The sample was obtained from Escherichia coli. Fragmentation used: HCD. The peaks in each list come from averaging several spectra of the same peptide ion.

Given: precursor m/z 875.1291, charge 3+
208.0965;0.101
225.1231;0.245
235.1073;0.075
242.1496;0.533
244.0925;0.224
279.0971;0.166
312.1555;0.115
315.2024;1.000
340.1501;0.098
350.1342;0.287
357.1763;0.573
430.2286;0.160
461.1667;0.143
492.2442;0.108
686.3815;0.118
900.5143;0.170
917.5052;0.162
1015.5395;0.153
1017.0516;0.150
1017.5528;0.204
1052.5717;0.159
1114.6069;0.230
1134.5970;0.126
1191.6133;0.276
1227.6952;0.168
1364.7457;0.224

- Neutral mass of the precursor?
  2622.365 Da, calculated as (m/z − 1.00728) × 3.

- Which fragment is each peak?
  - 315.2024: y3
- 430.2286: y4
- 686.3815: y7
- 900.5143: y9
- 1015.5395: y10
- 1114.6069: y11
- 1227.6952: y12
- 1364.7457: y13
- 917.5052: y18^2
- 1017.0516: y20^2
- 1052.5717: y21^2
- 1191.6133: y23^2
- 242.1496: b2
- 357.1763: b3
- 225.1231: b2-NH3
- 340.1501: b3-NH3
- 235.1073: internal YA
- 244.0925: internal QD
- 279.0971: internal DY
- 350.1342: internal DYA
- 1017.5528: y20^2 M+1

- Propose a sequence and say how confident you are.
  LQDYAAQGAEVLHLVDLTGAKDPAK
Confidence: high, 99%
Other possibilities: n/a

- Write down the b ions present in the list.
  b2 and b3.

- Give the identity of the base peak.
  m/z 315.2024 is y3: the last 3 residues (PAK), charge 1+.

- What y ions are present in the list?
  y3, y4, y7, y9, y10, y11, y12, y13, y18, y20, y21 and y23.